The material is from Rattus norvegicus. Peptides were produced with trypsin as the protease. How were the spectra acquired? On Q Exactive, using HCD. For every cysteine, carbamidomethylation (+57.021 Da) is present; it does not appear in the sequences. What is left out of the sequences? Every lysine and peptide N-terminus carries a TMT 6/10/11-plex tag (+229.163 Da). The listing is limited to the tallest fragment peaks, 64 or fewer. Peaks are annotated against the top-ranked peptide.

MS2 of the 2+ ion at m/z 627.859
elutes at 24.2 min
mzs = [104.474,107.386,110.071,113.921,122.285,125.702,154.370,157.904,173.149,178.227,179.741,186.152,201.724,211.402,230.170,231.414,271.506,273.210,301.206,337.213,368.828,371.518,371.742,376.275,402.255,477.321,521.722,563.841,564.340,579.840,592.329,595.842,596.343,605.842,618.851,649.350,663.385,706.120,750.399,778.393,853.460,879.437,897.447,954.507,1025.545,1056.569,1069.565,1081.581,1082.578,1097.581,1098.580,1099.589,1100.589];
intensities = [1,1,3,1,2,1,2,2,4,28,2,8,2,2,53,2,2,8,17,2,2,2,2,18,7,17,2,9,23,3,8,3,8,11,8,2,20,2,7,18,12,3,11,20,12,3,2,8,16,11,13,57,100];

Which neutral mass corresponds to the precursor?
M = (m/z − 1.00728) × 2 = 1253.703 Da.

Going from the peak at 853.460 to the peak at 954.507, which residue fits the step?
Spacing 101.047 -> threonine (T), residue mass 101.048.

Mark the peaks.
230.170 -> intact tag | 273.210 -> a1 | 301.206 -> b1 | 376.275 -> y1 | 402.255 -> b2 | 477.321 -> y2 | 592.329 -> b3 | 618.851 -> prec-H2O++ | 649.350 -> b4 | 663.385 -> y4 | 750.399 -> a5 | 778.393 -> b5 | 853.460 -> y5 | 879.437 -> b6 | 954.507 -> y6

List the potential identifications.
{"ATW(kyn)GETK": "90%"}

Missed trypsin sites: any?
Missed sites: 0.